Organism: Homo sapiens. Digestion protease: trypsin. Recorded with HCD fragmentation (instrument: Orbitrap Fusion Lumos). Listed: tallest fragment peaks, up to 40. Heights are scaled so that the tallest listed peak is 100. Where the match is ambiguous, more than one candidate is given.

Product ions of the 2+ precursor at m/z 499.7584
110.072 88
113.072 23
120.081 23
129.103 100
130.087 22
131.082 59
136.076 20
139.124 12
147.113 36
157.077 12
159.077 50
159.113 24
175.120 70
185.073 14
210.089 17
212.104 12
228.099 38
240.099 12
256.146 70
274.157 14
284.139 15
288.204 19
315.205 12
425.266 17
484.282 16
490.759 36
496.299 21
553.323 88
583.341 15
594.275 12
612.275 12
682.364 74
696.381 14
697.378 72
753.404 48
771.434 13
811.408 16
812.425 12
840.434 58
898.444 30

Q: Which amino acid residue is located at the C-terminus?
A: That is arginine (R).

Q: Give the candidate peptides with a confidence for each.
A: GTSAEGAHLR [almost certain, 99%]

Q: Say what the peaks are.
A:
- y1, 175.120
- y2, 288.204
- y3, 425.266
- y4, 496.299
- y5, 553.323
- y6, 682.364
- y7, 753.404
- y8, 840.434
- b2, 159.077
- b3-H2O, 228.099
- a2, 131.082
- immonium H, 110.072

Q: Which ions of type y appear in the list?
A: y1, y2, y3, y4, y5, y6, y7 and y8.

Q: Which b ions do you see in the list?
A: b2.

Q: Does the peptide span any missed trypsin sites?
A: There are none.

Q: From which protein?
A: Rab3 GTPase-activating protein catalytic subunit (RAB3GAP1, Q15042), residues 662 to 671.